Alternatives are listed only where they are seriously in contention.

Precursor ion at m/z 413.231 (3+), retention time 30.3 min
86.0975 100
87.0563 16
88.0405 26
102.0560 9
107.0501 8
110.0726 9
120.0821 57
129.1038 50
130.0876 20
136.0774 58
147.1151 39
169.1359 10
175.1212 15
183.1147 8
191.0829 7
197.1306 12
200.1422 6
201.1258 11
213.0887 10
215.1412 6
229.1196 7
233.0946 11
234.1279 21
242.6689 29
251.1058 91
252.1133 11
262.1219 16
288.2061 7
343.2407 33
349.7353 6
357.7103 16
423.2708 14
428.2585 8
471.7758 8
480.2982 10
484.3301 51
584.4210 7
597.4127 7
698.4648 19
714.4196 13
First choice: DYNFNLKPVK, 99%
Molecular formula: C58H88N14O16
Matched intensity: 71%
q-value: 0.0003
From protein: Pre-mRNA-processing-splicing factor 8 (PRPF8, Q6P2Q9)
Position in protein: 519-528
Taxon: Homo sapiens
Observed mass: 1236.671 Da
Cleavage: one end was not made by the enzyme
Residues whose order the peaks leave open: D1-Y2, L6-K7, P8-V9
Ion assignments: 147.1151 y1; 343.2407 y3; 584.4210 y5; 698.4648 y6; 349.7353 y6²⁺; 423.2708 y7²⁺; 480.2982 y8²⁺; 129.1038 y1-H2O; 130.0876 y1-NH3; 471.7758 y8-NH3²⁺; 88.0405 a1; 251.1058 a2; 169.1359 int(PV-CO); 197.1306 int(PV); 234.1279 int(NF-CO); 262.1219 int(NF); 86.0975 immonium L/I; 87.0563 immonium N; 120.0821 immonium F; 136.0774 immonium Y

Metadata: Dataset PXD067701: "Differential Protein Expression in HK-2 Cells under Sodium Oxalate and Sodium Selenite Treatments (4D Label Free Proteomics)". This sample is of Homo sapiens origin. Conditions of this sample: strain: HK-2; material: cells; treatment: sodium oxalate. The protease here was trypsin. Instrument: Q Exactive; fragmentation: HCD.